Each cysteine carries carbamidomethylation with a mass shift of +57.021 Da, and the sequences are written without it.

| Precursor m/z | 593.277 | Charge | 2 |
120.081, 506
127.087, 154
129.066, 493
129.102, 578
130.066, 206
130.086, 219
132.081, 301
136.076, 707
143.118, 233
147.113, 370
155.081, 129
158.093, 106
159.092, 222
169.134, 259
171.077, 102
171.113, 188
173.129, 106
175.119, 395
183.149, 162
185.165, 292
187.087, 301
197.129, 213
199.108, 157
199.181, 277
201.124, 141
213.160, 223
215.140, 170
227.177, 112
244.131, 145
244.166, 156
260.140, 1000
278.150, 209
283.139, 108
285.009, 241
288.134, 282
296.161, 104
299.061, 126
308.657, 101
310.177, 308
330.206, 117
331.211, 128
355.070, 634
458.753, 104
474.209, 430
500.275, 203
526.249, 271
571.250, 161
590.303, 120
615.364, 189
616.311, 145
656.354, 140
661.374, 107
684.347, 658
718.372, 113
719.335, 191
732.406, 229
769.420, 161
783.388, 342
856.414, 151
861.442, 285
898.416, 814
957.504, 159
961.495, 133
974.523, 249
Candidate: TWDGSISEYK
Estimated confidence: 99%
Competing matches: nothing close
Modifications: none; Calculated monoisotopic mass: 1184.5350 Da; Intensity explained: 31%; Cleavages seen: 5 of 9; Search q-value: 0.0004; Order taken from the database: T1-W2, G4-I6, S7-E8
Annotation: {"y1": 147.113, "y2": 310.177, "y4": 526.249, "y7": 783.388, "y8": 898.416, "b2": 288.134, "y1-H2O": 129.102, "y1-NH3": 130.086, "a2": 260.140, "imm. Y": 136.076, "imm. W": 159.092}

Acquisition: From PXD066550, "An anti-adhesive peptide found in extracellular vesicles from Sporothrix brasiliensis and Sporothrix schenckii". This sample is of Sporothrix sp. origin. For digestion, trypsin was used. Fragmentation was carried out by HCD, with Orbitrap Exploris 480 as the instrument.